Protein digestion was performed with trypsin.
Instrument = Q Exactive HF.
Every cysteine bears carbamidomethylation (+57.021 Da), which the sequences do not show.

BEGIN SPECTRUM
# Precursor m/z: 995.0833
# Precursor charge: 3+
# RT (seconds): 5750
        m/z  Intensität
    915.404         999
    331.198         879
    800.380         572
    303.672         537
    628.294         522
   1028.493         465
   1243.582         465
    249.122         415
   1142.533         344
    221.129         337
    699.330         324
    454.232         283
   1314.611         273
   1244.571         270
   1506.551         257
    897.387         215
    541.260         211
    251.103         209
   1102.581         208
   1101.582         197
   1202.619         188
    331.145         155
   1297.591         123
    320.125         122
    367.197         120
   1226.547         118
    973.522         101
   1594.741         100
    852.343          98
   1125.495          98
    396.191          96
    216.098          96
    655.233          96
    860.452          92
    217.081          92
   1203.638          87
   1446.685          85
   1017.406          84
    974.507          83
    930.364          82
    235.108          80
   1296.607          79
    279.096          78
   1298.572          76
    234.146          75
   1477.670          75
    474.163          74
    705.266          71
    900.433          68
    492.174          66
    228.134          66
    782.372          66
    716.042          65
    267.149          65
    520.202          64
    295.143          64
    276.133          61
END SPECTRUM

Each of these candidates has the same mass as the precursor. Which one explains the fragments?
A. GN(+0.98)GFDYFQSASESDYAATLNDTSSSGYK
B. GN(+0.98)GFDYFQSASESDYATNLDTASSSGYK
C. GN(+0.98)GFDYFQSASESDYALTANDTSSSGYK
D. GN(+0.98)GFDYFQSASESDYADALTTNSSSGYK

The answer is B. Counting the matched b and y ions gives 12 for A, 17 for B, 12 for C and 12 for D.

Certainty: 90%
Peak annotations:
m/z 367.197: y3 +GYK
m/z 454.232: y4 +S
m/z 541.260: y5 +S
m/z 628.294: y6 +S
m/z 699.330: y7 +A
m/z 800.380: y8 +T
m/z 915.404: y9 +D
m/z 1028.493: y10 +L
m/z 1142.533: y11 +N
m/z 1243.582: y12 +T
m/z 1314.611: y13 +A
m/z 1477.670: y14 +Y
m/z 492.174: b5
m/z 655.233: b6 +Y
m/z 930.364: b8 +FQ
m/z 1017.406: b9 +S
m/z 1506.551: b14
m/z 782.372: y8-H2O
m/z 897.387: y9-H2O
m/z 1125.495: y11-NH3
m/z 1226.547: y12-NH3
m/z 1296.607: y13-H2O
m/z 1297.591: y13-NH3
m/z 474.163: b5-H2O
m/z 216.098: internal QS
m/z 217.081: internal SE
m/z 228.134: internal NL
m/z 235.108: internal YA
m/z 251.103: internal DY-CO
m/z 276.133: internal FQ
m/z 279.096: internal DY
m/z 320.125: internal N(+0.98)GF